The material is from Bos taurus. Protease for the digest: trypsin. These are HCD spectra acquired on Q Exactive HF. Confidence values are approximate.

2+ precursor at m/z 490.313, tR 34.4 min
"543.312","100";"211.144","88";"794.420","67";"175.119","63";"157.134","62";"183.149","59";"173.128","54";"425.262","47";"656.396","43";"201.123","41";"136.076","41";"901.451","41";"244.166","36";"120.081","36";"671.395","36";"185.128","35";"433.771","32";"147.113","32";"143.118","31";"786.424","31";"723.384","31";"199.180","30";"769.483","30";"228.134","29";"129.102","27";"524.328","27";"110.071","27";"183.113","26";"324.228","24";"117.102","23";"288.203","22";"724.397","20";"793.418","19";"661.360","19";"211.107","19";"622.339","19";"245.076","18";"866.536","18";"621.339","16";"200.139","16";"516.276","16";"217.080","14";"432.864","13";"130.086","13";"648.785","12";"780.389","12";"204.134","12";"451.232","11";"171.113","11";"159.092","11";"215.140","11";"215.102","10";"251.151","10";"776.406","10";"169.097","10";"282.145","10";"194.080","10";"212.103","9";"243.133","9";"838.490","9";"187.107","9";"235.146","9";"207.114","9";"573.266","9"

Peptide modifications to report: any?
Modifications to report: none.

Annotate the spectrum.
m/z 129.102: y1-H2O
m/z 130.086: y1-NH3
m/z 147.113: y1
m/z 183.149: a2
m/z 211.144: b2
m/z 244.166: y2
m/z 324.228: b3
m/z 425.262: y8-NH3 2+
m/z 433.771: y8 2+
m/z 543.312: y5
m/z 656.396: y6
m/z 769.483: y7
m/z 866.536: y8

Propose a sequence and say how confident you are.
IPLIPTTPK [confident, 99%]
Probable second peptide in the scan: VQVDEDDFVHIR (3+), giving y1 175.119, b2 228.134, y2 288.203, y4 524.328, y5 671.395, y6 786.424, y7 901.451